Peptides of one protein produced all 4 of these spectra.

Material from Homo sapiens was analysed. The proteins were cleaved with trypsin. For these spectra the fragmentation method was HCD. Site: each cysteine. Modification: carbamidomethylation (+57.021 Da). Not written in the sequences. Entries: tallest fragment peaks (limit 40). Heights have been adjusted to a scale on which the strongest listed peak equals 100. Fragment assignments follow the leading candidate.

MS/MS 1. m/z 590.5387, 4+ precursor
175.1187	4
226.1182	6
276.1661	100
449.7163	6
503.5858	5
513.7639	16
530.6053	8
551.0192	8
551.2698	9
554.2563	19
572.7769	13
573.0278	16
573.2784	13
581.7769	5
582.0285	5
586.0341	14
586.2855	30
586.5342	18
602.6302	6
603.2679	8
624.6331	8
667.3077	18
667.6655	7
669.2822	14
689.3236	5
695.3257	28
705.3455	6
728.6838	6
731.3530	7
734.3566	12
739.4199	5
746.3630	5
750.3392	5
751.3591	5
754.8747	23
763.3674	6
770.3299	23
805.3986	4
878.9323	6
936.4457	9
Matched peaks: 175.1187 y1; 276.1661 y2; 554.2563 y4; 669.2822 y5; 770.3299 y6; 449.7163 y7 2+; 513.7639 y8 2+; 754.8747 y12 2+; 503.5858 y12 3+; 805.3986 y13 2+; 878.9323 y14 2+; 586.2855 y14 3+; 936.4457 y15 2+; 624.6331 y15 3+; 705.3455 y17 3+; 734.3566 y18 3+; 551.0192 y18 4+; 763.3674 y19 3+; 572.7769 y19 4+; 603.2679 b6; 750.3392 b7; 667.3077 b12 2+; 731.3530 b13 2+; 530.6053 b14 3+; 602.6302 b16 3+; 695.3257 b18 3+; 746.3630 y12-NH3 2+; 586.0341 precursor-H2O 4+; 739.4199 internal-PNRDKK; 551.2698 y18 4+ isotope; 573.0278 y19 4+ isotope; 573.2784 y19 4+ 2nd isotope
ID: ASSNKDFTPNRDKKTDYDTR
Reliability: secure

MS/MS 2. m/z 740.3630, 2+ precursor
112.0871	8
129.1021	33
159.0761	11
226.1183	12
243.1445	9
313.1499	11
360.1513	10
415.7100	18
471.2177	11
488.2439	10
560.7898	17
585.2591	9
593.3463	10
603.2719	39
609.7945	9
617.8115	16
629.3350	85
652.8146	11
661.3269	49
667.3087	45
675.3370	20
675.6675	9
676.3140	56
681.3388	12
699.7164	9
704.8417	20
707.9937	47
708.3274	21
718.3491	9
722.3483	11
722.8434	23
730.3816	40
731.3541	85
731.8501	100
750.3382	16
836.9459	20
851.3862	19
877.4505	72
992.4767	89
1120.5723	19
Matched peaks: 629.3350 y5; 730.3816 y6; 877.4505 y7; 992.4767 y8; 1120.5723 y9; 560.7898 y9 2+; 617.8115 y10 2+; 661.3269 y11 2+; 704.8417 y12 2+; 159.0761 b2; 360.1513 b4; 488.2439 b5; 603.2719 b6; 750.3382 b7; 851.3862 b8; 609.7945 b11 2+; 667.3087 b12 2+; 129.1021 y1-H2O; 652.8146 y11-NH3 2+; 471.2177 b5-NH3; 585.2591 b6-H2O; 722.3483 a7; 731.3541 precursor-H2O 2+; 731.8501 precursor-NH3 2+; 243.1445 internal-NK; 313.1499 internal-TPN; 112.0871 immonium R-NH3
ID: ASSNKDFTPNRDK
Reliability: secure

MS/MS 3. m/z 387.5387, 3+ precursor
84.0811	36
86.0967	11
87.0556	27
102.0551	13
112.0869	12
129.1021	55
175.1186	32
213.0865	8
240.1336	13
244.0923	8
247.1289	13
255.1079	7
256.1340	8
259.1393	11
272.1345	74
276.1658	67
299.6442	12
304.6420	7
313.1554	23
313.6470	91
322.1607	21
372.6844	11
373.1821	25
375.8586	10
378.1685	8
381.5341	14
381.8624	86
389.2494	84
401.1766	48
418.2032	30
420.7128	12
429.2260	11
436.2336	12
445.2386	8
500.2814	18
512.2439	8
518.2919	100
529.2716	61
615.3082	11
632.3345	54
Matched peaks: 175.1186 y1; 276.1658 y2; 389.2494 y3; 518.2919 y4; 632.3345 y5; 445.2386 y7 2+; 272.1345 b2; 401.1766 b3; 529.2716 b4; 322.1607 b5 2+; 259.1393 y2-NH3; 500.2814 y4-H2O; 615.3082 y5-NH3; 436.2336 y7-H2O 2+; 255.1079 b2-NH3; 512.2439 b4-NH3; 256.1340 b4-H2O 2+; 313.1554 b5-H2O 2+; 313.6470 b5-NH3 2+; 378.1685 b6-NH3 2+; 373.1821 a3; 381.5341 precursor-H2O 3+; 381.8624 precursor-NH3 3+; 244.0923 internal-NE; 84.0811 immonium K-NH3; 86.0967 immonium L/I; 87.0556 immonium N; 102.0551 immonium E; 112.0869 immonium R-NH3
ID: RDEKNELTR
Reliability: secure

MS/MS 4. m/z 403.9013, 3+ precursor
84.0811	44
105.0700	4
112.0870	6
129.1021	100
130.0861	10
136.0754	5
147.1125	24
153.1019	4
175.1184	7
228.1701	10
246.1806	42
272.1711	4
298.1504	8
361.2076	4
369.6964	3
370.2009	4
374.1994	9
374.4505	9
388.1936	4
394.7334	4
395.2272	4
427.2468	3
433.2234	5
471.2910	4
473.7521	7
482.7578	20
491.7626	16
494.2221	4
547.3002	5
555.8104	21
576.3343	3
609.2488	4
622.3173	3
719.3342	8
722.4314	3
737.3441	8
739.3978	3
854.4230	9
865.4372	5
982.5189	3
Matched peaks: 147.1125 y1; 246.1806 y2; 361.2076 y3; 576.3343 y5; 739.3978 y6; 370.2009 y6 2+; 854.4230 y7; 982.5189 y8; 491.7626 y8 2+; 555.8104 y9 2+; 228.1701 b2; 471.2910 b4; 482.7578 b8 2+; 129.1021 y1-H2O; 130.0861 y1-NH3; 547.3002 y9-NH3 2+; 473.7521 b8-H2O 2+; 494.2221 internal-KDYS; 84.0811 immonium K-NH3; 136.0754 immonium Y
ID: VKKDYSKDVK
Reliability: secure

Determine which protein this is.
E3 ubiquitin-protein ligase RBBP6 (RBBP6, Q7Z6E9).